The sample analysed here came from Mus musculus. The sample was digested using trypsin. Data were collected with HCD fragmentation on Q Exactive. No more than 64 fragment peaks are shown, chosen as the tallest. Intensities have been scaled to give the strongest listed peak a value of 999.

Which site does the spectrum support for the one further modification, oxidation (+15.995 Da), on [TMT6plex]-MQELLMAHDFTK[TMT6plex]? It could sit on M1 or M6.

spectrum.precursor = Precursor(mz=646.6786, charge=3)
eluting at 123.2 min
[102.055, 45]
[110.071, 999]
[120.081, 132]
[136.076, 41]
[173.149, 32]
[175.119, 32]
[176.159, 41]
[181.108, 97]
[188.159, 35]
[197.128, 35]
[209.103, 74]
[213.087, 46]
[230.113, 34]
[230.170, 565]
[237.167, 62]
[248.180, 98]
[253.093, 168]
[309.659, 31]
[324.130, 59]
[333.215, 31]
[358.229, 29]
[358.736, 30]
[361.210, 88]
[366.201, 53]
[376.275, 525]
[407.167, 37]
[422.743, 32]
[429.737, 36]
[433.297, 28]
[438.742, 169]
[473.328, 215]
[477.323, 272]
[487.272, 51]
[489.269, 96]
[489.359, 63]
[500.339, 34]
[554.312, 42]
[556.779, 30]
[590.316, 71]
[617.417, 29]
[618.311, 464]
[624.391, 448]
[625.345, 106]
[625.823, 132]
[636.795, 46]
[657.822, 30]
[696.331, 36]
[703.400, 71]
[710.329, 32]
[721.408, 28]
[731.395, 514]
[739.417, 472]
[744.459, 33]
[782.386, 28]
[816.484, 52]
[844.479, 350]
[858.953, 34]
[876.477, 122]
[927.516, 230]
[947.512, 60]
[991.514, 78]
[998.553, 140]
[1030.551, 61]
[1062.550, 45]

The modification is assigned to M6: [TMT6plex]-MQELLM[Oxidation]AHDFTK[TMT6plex]. Modification at M6 explains b3 at 618.311, b4 at 731.395 and b5 at 844.479; modification at M1 does not.

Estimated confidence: high
Peak assignments:
  376.275 y1
  477.323 y2
  624.391 y3
  739.417 y4
  876.477 y5
  438.742 y5^2
  947.512 y6
  361.210 b1
  489.269 b2
  618.311 b3
  731.395 b4
  844.479 b5
  991.514 b6
  1062.550 b7
  657.822 b9^2
  721.408 y4-H2O
  429.737 y5-H2O^2
  1030.551 y7-CH4SO
  927.516 b6-CH4SO
  998.553 b7-CH4SO
  333.215 a1
  590.316 a3
  703.400 a4
  816.484 a5
  625.345 p-CH4SO^3
  181.108 int AH-CO
  209.103 int AH
  253.093 int HD
  324.130 int AHD
  102.055 immonium E
  110.071 immonium H
  120.081 immonium F
  230.170 tag ion